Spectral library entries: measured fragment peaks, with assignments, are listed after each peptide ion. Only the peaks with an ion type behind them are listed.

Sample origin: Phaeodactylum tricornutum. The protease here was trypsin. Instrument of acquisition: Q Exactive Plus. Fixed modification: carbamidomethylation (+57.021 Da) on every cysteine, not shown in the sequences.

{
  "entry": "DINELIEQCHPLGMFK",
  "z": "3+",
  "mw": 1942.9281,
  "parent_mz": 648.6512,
  "ms2": {"147.112": [14, "y1"], "201.123": [100, "a2"], "229.118": [16, "b2"], "268.164": [4, "int PLG"], "276.169": [2, "y2-H2O"], "294.180": [15, "y2"], "339.166": [8, "int INE-H2O"], "343.163": [8, "b3"], "357.176": [17, "int INE"], "472.203": [6, "b4"], "482.242": [8, "y4"], "550.755": [5, "y9-NH3²⁺"], "614.782": [9, "y10-H2O²⁺"], "623.788": [7, "y10²⁺"], "680.326": [8, "y11²⁺"], "692.378": [37, "y6"], "736.874": [2, "y12²⁺"], "829.437": [9, "y7"], "989.463": [9, "y8"], "1100.502": [5, "y9-NH3"], "1117.523": [2, "y9"], "1228.554": [2, "y10-H2O"], "1246.572": [11, "y10"], "1359.651": [6, "y11"]}
}
Confidence: very high, 99%

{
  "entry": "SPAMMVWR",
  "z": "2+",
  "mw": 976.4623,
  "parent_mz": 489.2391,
  "ms2": {"70.066": [100, "P immonium"], "72.081": [59, "V immonium"], "104.053": [5, "M immonium"], "112.087": [5, "R-NH3 immonium"], "157.097": [31, "a2"], "158.091": [6, "y1-NH3"], "159.091": [10, "W immonium"], "175.118": [45, "y1"], "185.091": [22, "b2"], "228.133": [4, "a3"], "238.117": [5, "b3-H2O"], "256.128": [14, "b3"], "344.171": [6, "y2-NH3"], "361.195": [5, "y2"], "445.721": [4, "y7²⁺"], "460.262": [9, "y3"], "591.303": [18, "y4"], "722.344": [23, "y5"], "793.379": [32, "y6"]}
}
Confidence: very high, 99%

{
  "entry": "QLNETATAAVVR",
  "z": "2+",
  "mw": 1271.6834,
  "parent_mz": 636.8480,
  "ms2": {"101.071": [41, "a1"], "102.055": [39, "E immonium"], "158.092": [9, "y1-NH3"], "175.119": [67, "y1"], "214.154": [69, "a2"], "224.139": [32, "b2-H2O"], "225.123": [21, "b2-NH3"], "242.148": [26, "b2"], "244.129": [7, "int ATA"], "274.186": [7, "y2"], "339.165": [43, "b3-NH3"], "356.194": [6, "b3"], "373.253": [16, "y3"], "444.290": [17, "y4"], "467.220": [8, "b4-H2O"], "468.210": [7, "b4-NH3"], "515.328": [26, "y5"], "616.378": [53, "y6"], "627.843": [56, "precursor-H2O²⁺"], "687.411": [72, "y7"], "788.460": [89, "y8"], "917.507": [28, "y9"], "1031.547": [100, "y10"], "1144.617": [7, "y11"]}
}
Confidence: very high, 99%

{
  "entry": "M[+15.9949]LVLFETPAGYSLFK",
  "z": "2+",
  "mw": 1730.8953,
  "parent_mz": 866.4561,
  "ms2": {"120.081": [46, "F immonium"], "129.065": [4, "int AG"], "129.102": [39, "y1-H2O"], "130.086": [9, "y1-NH3"], "136.075": [45, "Y immonium"], "141.102": [6, "int PA-CO"], "147.113": [17, "y1"], "169.096": [6, "int PA"], "171.112": [8, "int TP-CO"], "173.128": [10, "int SL-CO"], "181.097": [3, "int TP-H2O"], "183.112": [6, "int SL-H2O"], "185.164": [7, "int LV-CO"], "197.127": [18, "b2-CH4SO"], "199.107": [7, "int TP"], "201.122": [16, "int SL"], "213.159": [7, "int LV"], "226.117": [12, "int PAG"], "233.131": [45, "a2"], "261.126": [66, "b2"], "277.118": [4, "int FE"], "294.181": [9, "y2"], "296.196": [16, "b3-CH4SO"], "332.198": [11, "a3"], "342.183": [3, "b3-H2O"], "360.194": [100, "b3"], "389.180": [6, "int PAGY"], "473.281": [3, "b4"], "476.210": [6, "int PAGYS"], "494.296": [14, "y4"], "589.299": [3, "int PAGYSL"], "657.366": [3, "y5"], "714.381": [12, "y6"], "882.471": [42, "y8"], "983.524": [18, "y9"], "1094.553": [8, "y10-H2O"], "1112.555": [15, "y10"], "1259.627": [25, "y11"], "1372.712": [24, "y12"], "1471.785": [7, "y13"]}
}
Confidence: very high, 99%

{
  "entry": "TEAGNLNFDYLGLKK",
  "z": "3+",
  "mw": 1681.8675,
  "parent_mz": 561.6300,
  "ms2": {"120.081": [69, "F immonium"], "129.066": [10, "int AG"], "129.102": [75, "y1-H2O"], "130.086": [17, "y1-NH3"], "136.075": [56, "Y immonium"], "143.117": [9, "int LG-CO"], "147.112": [21, "y1"], "171.113": [5, "int LG"], "172.071": [15, "int GN"], "200.139": [10, "int NL-CO"], "203.102": [100, "a2"], "213.084": [7, "b2-H2O"], "228.134": [12, "int NL"], "231.097": [48, "b2"], "234.123": [5, "int NF-CO"], "242.186": [6, "int LK"], "243.109": [37, "int AGN"], "257.196": [4, "y2-H2O"], "262.118": [5, "int NF"], "263.102": [5, "int FD"], "275.207": [20, "y2"], "285.155": [4, "int GNL"], "334.176": [5, "int YLG"], "356.193": [7, "int AGNL"], "388.290": [5, "y3"], "445.312": [32, "y4"], "449.201": [8, "int DYLG"], "455.187": [5, "b5-H2O"], "456.170": [4, "b5-NH3"], "473.199": [8, "b5"], "558.397": [16, "y5"], "568.276": [5, "b6-H2O"], "586.283": [4, "b6"], "718.382": [4, "y13-NH3²⁺"], "721.464": [23, "y6"], "726.895": [4, "y13²⁺"], "836.482": [30, "y7"], "983.555": [24, "y8"], "1080.571": [9, "y9-NH3"], "1097.598": [29, "y9"], "1210.683": [7, "y10"]}
}
Confidence: very high, 99%